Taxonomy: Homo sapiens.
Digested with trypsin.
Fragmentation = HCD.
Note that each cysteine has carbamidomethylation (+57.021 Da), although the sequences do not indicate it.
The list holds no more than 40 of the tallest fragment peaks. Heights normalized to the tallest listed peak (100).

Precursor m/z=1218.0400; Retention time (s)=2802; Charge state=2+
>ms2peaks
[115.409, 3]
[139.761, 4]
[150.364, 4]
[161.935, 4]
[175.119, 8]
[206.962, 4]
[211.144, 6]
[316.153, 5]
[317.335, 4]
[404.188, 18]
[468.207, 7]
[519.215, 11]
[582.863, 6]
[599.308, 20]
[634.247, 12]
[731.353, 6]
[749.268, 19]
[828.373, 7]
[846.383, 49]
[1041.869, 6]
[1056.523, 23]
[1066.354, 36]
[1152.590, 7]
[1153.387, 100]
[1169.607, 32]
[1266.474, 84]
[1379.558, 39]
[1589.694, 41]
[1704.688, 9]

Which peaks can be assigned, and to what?
y1 175.12
internal PI 211.14
internal LSD 316.15
y3 404.19
y4 519.22
b6-H2O 599.31
y5 634.25
b7 731.35
y6 749.27
b8-H2O 828.37
b8 846.38
b10 1056.52
y9 1066.35
b11-NH3 1152.59
y10 1153.39
b11 1169.61
y11 1266.47
y12 1379.56
y14 1589.69

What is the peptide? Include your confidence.
TSLSDLNDPIILSSDDDDDNDR
Certainty: 99%